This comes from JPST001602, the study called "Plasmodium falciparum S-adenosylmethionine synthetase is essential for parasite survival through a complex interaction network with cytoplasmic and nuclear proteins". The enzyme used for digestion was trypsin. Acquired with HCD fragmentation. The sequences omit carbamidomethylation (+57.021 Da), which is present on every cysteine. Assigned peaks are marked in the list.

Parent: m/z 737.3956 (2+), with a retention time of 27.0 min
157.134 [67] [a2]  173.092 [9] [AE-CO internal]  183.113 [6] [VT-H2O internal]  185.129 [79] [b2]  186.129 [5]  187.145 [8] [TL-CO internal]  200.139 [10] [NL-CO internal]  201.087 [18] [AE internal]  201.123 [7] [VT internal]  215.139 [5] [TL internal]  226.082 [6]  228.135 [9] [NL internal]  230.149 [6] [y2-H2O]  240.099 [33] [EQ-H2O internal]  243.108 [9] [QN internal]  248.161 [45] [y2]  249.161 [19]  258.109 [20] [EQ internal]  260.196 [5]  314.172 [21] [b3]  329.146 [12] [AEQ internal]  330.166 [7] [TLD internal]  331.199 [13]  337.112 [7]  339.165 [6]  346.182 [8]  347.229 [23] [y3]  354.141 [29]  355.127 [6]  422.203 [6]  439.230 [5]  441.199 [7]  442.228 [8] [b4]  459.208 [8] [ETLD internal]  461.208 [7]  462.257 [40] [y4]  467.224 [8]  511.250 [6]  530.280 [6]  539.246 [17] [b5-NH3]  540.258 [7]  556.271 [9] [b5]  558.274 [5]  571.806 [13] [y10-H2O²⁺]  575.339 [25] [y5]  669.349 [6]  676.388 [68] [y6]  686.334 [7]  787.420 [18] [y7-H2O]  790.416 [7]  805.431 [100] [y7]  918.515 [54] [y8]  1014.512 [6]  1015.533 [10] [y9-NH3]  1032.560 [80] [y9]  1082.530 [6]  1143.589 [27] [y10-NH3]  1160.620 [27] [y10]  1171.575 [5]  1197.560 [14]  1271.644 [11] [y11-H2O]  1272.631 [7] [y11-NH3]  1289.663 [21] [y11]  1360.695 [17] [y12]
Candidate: LAEQNLETLDVTK
Confidence: 99%
Formula: C63H108N16O24 | Calculated mass: 1472.7722 Da | Backbone bonds with an ion: 11 of 12 | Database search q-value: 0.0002 | Precursor neutral mass: 1472.777 Da | Stretches of unproven order: T12-K13